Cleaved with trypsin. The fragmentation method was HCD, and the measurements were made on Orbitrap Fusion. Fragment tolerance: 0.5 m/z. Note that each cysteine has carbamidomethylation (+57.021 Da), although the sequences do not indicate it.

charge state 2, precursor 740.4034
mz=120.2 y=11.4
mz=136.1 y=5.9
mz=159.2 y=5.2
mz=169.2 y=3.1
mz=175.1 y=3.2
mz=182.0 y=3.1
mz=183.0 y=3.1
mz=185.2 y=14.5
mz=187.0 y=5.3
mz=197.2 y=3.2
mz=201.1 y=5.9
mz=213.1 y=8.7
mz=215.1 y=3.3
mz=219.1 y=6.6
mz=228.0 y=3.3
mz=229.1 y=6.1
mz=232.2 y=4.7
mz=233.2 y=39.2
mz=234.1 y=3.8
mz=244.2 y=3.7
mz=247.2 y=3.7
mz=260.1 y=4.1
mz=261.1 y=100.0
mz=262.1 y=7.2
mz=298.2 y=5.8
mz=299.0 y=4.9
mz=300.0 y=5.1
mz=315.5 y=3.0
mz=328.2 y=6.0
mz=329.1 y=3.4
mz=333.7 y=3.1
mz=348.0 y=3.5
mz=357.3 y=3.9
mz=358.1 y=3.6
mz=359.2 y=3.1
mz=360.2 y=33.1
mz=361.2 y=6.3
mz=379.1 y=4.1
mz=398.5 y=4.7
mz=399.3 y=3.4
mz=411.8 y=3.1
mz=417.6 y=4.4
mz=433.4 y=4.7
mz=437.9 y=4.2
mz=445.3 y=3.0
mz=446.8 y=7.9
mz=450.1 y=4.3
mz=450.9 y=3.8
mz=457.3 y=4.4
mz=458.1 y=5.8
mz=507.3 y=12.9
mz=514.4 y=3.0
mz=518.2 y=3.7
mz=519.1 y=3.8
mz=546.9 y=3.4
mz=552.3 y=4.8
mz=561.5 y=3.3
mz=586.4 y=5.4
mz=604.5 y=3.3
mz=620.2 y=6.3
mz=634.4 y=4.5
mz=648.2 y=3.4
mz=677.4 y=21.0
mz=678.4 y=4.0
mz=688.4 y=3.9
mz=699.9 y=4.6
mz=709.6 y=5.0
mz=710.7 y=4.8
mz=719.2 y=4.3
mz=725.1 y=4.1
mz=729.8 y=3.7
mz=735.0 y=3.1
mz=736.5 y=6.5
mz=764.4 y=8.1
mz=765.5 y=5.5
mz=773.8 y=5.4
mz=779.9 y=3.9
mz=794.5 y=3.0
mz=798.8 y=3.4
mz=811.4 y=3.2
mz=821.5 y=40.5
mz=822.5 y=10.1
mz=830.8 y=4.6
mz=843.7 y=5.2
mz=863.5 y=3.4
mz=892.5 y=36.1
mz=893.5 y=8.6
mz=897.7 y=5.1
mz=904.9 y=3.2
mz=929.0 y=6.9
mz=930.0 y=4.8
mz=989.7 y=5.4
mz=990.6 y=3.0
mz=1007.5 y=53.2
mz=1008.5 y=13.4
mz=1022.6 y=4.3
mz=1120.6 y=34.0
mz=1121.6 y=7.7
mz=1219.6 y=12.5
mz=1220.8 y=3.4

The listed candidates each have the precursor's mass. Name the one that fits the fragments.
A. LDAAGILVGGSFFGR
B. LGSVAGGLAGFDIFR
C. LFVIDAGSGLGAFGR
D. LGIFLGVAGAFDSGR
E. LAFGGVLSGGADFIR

(C)

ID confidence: 0.99
Assigned peaks: 120.2 imm(F), 175.1 y(1), 215.1 y(2)-NH3, 232.2 y(2), 233.2 a(2), 261.1 b(2), 360.2 b(3), 379.1 y(3), 445.3 a(4), 450.1 y(4), 507.3 y(5), 677.4 y(7), 678.4 y(7) 13C, 764.4 y(8), 821.5 y(9), 822.5 y(9) 13C, 892.5 y(10), 893.5 y(10) 13C, 1007.5 y(11), 1008.5 y(11) 13C, 1120.6 y(12), 1121.6 y(12) 13C, 1219.6 y(13)